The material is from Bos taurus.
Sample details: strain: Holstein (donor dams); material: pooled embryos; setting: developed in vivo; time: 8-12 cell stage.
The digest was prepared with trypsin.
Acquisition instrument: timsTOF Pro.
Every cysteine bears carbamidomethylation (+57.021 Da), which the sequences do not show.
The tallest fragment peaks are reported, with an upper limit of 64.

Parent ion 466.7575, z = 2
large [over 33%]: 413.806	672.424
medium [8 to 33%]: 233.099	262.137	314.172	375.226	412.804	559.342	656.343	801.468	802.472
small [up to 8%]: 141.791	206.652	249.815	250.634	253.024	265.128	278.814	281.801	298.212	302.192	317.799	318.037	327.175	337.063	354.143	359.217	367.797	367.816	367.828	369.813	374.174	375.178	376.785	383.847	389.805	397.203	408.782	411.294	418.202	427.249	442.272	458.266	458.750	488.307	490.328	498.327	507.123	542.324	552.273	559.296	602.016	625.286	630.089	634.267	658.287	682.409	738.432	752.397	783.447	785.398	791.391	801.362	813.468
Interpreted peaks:
- a2, 233.10
- y2, 262.14
- LAI internal, 298.21
- ELA internal, 314.17
- b3, 374.17
- y3, 375.23
- LAIL internal, 411.29
- y4, 488.31
- y5-NH3, 542.32
- y5, 559.34
- y6, 672.42
- y7-H2O, 783.45
- y7, 801.47
- y7 isotope, 802.47
Leading candidate: MELAILDK (firm)
Modifications: none; Chemical formula: C41H73N9O13S; Theoretical neutral mass: 931.5049 Da; Protein match: Cyclin-G1 (CCNI2, E1BC90); Protein positions: 241-248; Organism: Bos taurus; Precursor neutral mass: 931.500 Da